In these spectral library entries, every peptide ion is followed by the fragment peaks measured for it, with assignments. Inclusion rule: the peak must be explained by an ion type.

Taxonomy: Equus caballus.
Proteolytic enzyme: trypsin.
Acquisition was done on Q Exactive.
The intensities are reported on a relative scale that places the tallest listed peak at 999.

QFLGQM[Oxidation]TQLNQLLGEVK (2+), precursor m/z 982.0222
101.071 : 379 a1, 120.081 : 448 imm. F, 129.102 : 527 y1-H2O, 130.086 : 189 y1-NH3, 147.113 : 699 y1, 246.182 : 791 y2
248.140 : 999 a2, 258.124 : 379 b2-H2O, 276.134 : 752 b2, 299.172 : 336 internal LGQ, 372.192 : 529 b3-NH3, 389.218 : 418 b3
432.246 : 988 y4, 545.330 : 564 y5, 658.413 : 337 y6, 900.514 : 336 y8, 1013.598 : 533 y9, 1242.698 : 379 y11
Certainty: 0.99